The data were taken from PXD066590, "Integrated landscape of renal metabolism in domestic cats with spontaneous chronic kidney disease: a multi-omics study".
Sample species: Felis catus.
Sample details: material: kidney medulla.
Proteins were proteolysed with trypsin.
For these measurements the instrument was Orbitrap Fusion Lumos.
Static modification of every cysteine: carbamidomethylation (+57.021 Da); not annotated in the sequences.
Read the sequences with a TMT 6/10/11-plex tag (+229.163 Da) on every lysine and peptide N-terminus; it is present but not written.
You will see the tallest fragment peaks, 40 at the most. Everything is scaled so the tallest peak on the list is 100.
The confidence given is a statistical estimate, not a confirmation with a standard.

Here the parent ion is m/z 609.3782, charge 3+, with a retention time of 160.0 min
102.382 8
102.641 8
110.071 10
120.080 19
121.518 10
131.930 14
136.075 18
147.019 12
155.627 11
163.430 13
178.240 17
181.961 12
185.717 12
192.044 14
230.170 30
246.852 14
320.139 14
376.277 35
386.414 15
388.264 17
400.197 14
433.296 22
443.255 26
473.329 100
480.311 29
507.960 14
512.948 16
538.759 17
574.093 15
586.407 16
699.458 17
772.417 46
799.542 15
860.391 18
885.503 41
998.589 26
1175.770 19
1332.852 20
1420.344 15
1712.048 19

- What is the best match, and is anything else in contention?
  1) GEVWALLLEIPK (0.99)

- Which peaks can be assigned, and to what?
  230.170 tag ion; 376.277 y1; 473.329 y2; 586.407 y3; 772.417 b5; 885.503 b6; 998.589 b7

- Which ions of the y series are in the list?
  y1, y2 and y3.